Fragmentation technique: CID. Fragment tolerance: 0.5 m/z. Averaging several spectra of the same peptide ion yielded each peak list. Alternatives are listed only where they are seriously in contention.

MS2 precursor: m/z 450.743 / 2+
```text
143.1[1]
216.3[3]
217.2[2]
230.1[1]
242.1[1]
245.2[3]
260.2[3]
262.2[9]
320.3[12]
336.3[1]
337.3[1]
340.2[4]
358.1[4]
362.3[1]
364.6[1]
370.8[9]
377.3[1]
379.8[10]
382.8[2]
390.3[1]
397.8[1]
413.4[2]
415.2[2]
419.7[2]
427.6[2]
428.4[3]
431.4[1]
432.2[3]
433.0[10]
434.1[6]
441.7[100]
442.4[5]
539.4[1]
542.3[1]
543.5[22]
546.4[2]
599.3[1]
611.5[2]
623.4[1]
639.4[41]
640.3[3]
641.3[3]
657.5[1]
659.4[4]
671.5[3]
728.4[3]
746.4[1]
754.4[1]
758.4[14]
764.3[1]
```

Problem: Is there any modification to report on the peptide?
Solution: No, there is none to report.

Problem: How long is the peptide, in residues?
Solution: The peptide is 9 residues long.

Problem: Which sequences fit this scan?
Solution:
1. AASQPGELK (probable, 85%)

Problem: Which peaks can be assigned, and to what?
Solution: 260.2 = y(2) | 543.5 = y(5) | 671.5 = y(6) | 758.4 = y(7) | 379.8 = y(7)^2+ | 415.2 = y(8)^2+ | 358.1 = b(4) | 641.3 = b(7) | 428.4 = y(4)-H2O | 370.8 = y(7)-H2O^2+ | 340.2 = b(4)-H2O | 441.7 = precursor-H2O^2+

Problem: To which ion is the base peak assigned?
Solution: m/z: 441.7 | Ion: precursor-H2O^2+ | Description: the whole peptide after loss of water

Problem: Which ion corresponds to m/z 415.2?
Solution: At m/z 415.2: y(8)^2+, corresponding to the last 8 residues (ASQPGELK), charge 2+.

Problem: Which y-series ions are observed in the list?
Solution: y2, y5, y6, y7 and y8.